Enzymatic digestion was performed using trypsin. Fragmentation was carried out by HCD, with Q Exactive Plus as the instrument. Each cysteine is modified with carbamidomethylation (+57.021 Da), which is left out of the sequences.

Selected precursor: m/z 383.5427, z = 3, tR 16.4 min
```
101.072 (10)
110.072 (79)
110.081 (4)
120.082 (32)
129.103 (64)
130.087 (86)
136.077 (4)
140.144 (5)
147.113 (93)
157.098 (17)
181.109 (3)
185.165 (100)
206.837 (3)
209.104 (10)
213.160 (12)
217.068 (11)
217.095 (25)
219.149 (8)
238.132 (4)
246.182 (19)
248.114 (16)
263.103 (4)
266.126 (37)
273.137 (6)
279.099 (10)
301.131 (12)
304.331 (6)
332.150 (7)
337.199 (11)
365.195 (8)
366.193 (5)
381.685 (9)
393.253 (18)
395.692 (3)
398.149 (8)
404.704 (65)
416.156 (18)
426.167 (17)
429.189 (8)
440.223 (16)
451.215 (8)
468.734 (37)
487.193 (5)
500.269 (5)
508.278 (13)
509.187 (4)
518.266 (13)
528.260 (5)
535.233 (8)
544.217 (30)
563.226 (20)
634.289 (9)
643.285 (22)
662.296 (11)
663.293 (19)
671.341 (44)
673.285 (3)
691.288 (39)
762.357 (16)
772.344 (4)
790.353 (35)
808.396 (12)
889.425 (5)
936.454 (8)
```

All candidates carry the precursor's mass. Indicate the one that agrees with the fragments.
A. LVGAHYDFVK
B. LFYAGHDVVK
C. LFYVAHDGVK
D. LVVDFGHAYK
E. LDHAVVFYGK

The answer is A, LVGAHYDFVK.

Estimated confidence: very high
Assignments: 110.072 (immonium H); 120.082 (immonium F); 129.103 (y1-H2O); 130.087 (y1-NH3); 136.077 (immonium Y); 147.113 (y1); 157.098 (internal VG); 181.109 (internal AH-CO); 185.165 (a2); 209.104 (internal AH); 213.160 (b2); 246.182 (y2); 263.103 (internal DF); 266.126 (internal GAH); 273.137 (internal HY-CO); 279.099 (internal YD); 301.131 (internal HY); 365.195 (internal VGAH); 393.253 (y3); 404.704 (y6++); 416.156 (internal HYD); 426.167 (internal YDF); 429.189 (internal GAHY); 440.223 (y7++); 468.734 (y8++); 487.193 (internal AHYD); 508.278 (y4); 518.266 (y9++); 563.226 (internal HYDF); 671.341 (y5); 808.396 (y6); 936.454 (y8)